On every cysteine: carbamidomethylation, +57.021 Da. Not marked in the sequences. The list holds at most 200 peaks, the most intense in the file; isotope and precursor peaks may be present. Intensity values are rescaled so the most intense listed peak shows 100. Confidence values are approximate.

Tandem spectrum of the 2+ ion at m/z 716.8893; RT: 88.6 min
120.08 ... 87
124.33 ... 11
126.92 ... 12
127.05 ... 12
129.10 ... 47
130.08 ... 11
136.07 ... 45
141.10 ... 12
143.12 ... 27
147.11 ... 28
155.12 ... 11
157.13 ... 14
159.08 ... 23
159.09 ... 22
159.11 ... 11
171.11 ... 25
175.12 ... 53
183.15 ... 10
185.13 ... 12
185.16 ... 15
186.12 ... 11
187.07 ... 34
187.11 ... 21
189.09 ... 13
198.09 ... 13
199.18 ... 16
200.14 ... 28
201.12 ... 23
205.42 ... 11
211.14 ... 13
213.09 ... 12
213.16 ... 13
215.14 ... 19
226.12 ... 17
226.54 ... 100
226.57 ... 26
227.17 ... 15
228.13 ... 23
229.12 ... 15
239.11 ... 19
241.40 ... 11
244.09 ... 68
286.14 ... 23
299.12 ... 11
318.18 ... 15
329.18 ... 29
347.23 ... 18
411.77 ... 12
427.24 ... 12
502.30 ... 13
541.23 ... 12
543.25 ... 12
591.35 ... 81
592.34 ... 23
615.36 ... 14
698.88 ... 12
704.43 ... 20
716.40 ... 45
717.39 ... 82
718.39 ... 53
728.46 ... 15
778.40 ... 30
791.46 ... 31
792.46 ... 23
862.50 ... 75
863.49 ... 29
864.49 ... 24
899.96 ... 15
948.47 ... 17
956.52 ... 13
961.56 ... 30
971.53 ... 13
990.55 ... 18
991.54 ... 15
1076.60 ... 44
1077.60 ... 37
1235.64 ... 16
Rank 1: GEGLDVASLPFSLK (confidence 99%)
Modified residues: none | Theoretical neutral mass: 1431.7609 Da | Cleavages seen: 10 of 13 | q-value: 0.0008
Peak assignments:
* 147.11 = y1
* 347.23 = y3
* 591.35 = y5
* 704.43 = y6
* 791.46 = y7
* 862.50 = y8
* 961.56 = y9
* 1076.60 = y10
* 187.07 = b2
* 244.09 = b3
* 129.10 = y1-H2O
* 130.08 = y1-NH3
* 159.08 = a2
* 286.14 = int GLD
* 120.08 = imm. F
* 792.46 = y7 M+1
* 1077.60 = y10 M+1

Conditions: Sample details: material: tomb wall material. The digestion used trypsin. Mass spectrometer used: Orbitrap Exploris 480.